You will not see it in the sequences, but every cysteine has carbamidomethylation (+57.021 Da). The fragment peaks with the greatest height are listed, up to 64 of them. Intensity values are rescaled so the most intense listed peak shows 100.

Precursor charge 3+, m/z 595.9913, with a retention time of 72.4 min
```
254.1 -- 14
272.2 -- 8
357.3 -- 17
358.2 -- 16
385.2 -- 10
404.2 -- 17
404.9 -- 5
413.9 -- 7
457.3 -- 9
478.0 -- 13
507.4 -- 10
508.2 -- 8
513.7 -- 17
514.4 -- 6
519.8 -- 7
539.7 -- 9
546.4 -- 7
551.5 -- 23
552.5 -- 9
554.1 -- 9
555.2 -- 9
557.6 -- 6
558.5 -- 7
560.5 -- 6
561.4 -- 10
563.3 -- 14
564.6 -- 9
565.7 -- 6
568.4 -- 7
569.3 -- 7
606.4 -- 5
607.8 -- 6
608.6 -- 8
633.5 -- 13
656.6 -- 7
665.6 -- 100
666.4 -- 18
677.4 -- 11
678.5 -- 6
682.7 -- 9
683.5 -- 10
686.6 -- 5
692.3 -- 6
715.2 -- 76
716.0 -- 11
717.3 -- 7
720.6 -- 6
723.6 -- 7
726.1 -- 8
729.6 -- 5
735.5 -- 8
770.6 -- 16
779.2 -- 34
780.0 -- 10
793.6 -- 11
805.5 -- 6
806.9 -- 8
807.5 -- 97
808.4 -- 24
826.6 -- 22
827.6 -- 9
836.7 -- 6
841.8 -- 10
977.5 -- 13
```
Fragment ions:
- y8++, 413.9
- b4, 457.3
- y9++, 478.0
- y10++, 551.5
- y11++, 607.8
- y12++, 665.6
- y13++, 715.2
- y7, 729.6
- y14++, 779.2
- y8, 826.6
- y8 13C, 827.6
- y15++, 836.7
Best candidate: NDQVDLM[+15.9949]KPGATVILR (near certain)
Modified residues: oxidation on M7
Molecular formula: C76H132N22O25S
Theoretical neutral mass: 1784.9455 Da
Share of listed intensity explained: 35%
Protein's organism: Arabidopsis thaliana

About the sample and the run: The biological material was derived from Arabidopsis thaliana. Sample details: strain: Col-0; material: whole seedlings; genotype: overexpression of GFP-MRF7; treatment: GFP-Trap pull-down; time: 2 weeks; medium: half-strength MS agar; extract: GFP-Trap co-immunoprecipitate, in-gel trypsin digest. Proteins were digested with trypsin. Instrument: LTQ Orbitrap Velos; fragmentation: CID. Fragment tolerance: 0.5 m/z.